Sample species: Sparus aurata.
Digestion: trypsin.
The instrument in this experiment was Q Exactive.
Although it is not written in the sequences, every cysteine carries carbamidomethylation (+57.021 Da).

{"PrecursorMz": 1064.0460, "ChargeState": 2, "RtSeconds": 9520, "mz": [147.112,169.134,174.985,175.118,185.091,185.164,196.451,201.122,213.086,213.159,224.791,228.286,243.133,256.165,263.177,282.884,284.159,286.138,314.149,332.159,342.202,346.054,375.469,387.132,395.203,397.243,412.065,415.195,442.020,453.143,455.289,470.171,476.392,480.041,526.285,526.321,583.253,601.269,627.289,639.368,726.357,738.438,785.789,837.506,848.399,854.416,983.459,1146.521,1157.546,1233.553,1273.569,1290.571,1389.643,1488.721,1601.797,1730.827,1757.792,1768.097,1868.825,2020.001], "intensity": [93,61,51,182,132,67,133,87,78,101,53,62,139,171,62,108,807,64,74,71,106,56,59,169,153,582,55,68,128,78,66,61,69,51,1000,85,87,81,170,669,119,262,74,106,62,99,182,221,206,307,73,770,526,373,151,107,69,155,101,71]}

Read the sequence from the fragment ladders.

For precursor m/z 1064.0460 and charge 2+: neutral mass 2126.077 Da.

y series, read from the C-terminus, beginning at water plus a proton (19.018):
y1 175.118: +156.100 = R
y3 395.203: +220.085 = tentatively G + Y, order unknown
y5 627.289: +232.086 = tentatively M + T, order unknown
y6 726.357: +99.068 = V
y7 854.416: +128.059 = Q
y8 983.459: +129.043 = E
y9 1146.521: +163.062 = Y
y10 1233.553: +87.032 = S
y11 1290.571: +57.018 = G
y12 1389.643: +99.072 = V
y13 1488.721: +99.078 = V
y14 1601.797: +113.076 = L/I
y15 1730.827: +129.030 = E
The gap from the last y ion to the whole peptide (MH+) is 396.26, which corresponds to an unread stretch

b series, N-terminal end first, starting from the mass of a proton (1.007):
b2 185.091: +184.084 = tentatively P + S, order unknown
b3 284.159: +99.068 = V
b4 397.243: +113.084 = L/I
b5 526.285: +129.042 = E
b6 639.368: +113.083 = L/I
b7 738.438: +99.070 = V
b8 837.506: +99.068 = V

What the steps support is {184.084}VLELVVGSYEQV{232.086}{220.085}R; they leave the rest open. Read L as L or I.

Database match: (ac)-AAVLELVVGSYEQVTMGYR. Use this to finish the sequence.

184.084 Da is (ac)-AA, whose residues add up to 184.085.
232.086 Da is TM, whose residues add up to 232.088.
220.085 Da is GY, whose residues add up to 220.085.
Calculated mass 2126.072 Da; observed 2126.077 Da.

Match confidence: confident
Peak annotations:
y1	175.118
y3	395.203
y5	627.289
y6	726.357
y7	854.416
y8	983.459
y9	1146.521
y10	1233.553
y11	1290.571
y12	1389.643
y13	1488.721
y14	1601.797
y15	1730.827
b2	185.091
b3	284.159
b4	397.243
b5	526.285
b6	639.368
b7	738.438
b8	837.506
a3	256.165
internal-VL-CO	185.164
internal-VT	201.122
internal-VL	213.159
internal-LE	243.133
internal-VLE	342.202